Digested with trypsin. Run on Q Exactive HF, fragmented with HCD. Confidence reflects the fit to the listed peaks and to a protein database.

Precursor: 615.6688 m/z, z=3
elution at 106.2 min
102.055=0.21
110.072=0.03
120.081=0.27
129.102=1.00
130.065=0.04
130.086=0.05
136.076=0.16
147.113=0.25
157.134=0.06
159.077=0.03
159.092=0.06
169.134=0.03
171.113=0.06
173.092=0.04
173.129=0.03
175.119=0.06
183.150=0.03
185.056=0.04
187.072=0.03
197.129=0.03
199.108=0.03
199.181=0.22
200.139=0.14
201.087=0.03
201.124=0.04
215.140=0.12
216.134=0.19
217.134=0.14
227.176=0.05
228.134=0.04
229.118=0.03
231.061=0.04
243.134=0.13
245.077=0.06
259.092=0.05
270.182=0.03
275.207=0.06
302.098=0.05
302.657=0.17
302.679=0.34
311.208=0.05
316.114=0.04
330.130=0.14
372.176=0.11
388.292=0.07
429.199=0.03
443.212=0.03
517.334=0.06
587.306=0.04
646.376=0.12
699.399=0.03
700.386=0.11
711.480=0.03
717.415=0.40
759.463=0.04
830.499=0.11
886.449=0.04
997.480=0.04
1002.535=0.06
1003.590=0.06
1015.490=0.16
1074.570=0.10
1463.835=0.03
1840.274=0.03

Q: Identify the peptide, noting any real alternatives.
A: SKLEELADEIAEEIKK
Confidence: confident, 99%

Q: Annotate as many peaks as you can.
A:
ion	m/z
imm(E)	102.06
y1-H2O	129.10
y1-NH3	130.09
y1	147.11
b2-NH3	199.11
b2	216.13
y2	275.21
b3-H2O	311.21
ADE internal	316.11
AEE internal	330.13
LEE internal	372.18
y3	388.29
ELAD internal	429.20
EELA internal	443.21
y4	517.33
b5	587.31
y5	646.38
y6-H2O	699.40
b6	700.39
y6	717.42
y7	830.50
b8	886.45
b9-H2O	997.48
b9	1015.49
y9	1074.57

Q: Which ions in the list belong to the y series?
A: y1, y2, y3, y4, y5, y6, y7 and y9.

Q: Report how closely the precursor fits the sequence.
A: The error is +3.6 ppm, given a calculated m/z of 615.6666.

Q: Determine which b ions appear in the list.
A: b2, b5, b6, b8 and b9.